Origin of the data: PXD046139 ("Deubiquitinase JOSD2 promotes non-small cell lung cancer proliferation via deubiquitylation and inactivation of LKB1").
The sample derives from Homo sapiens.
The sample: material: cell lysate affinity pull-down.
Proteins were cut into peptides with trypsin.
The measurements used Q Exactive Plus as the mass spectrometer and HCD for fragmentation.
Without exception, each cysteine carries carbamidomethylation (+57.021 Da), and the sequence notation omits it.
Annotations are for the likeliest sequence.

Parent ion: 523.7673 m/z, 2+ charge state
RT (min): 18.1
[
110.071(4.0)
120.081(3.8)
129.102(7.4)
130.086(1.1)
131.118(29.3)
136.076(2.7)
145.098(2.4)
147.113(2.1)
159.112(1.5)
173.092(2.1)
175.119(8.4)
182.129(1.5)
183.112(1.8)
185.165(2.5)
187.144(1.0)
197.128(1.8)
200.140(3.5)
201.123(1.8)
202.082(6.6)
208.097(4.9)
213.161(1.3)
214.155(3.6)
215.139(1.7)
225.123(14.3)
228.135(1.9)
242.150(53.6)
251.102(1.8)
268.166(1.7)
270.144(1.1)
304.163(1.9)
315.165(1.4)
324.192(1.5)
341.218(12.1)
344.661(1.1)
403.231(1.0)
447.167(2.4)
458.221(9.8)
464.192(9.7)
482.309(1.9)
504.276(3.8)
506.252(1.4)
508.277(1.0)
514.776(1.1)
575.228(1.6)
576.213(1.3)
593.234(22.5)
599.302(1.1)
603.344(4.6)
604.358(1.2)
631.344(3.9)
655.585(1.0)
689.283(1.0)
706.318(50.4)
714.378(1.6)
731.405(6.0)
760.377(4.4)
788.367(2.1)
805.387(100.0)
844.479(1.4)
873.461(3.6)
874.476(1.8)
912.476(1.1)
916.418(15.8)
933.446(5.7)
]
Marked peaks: 175.119 y1; 185.165 internal VL-CO; 200.140 internal QV-CO; 213.161 internal VL; 214.155 a2; 225.123 b2-NH3; 228.135 internal QV; 242.150 b2; 304.163 y2; 324.192 b3-NH3; 341.218 b3; 344.661 y5-H2O++; 447.167 y3-NH3; 458.221 y7-H2O++; 464.192 y3; 575.228 y4-H2O; 576.213 y4-NH3; 593.234 y4; 706.318 y5; 788.367 y6-NH3; 805.387 y6; 916.418 y7-NH3; 933.446 y7
Ranked matches:
1) LQVLECER | 99%
Error: -2.5 ppm | Bonds covered: 7 of 7 | Observed mass: 1045.520 Da | Residues the ladder does not order: none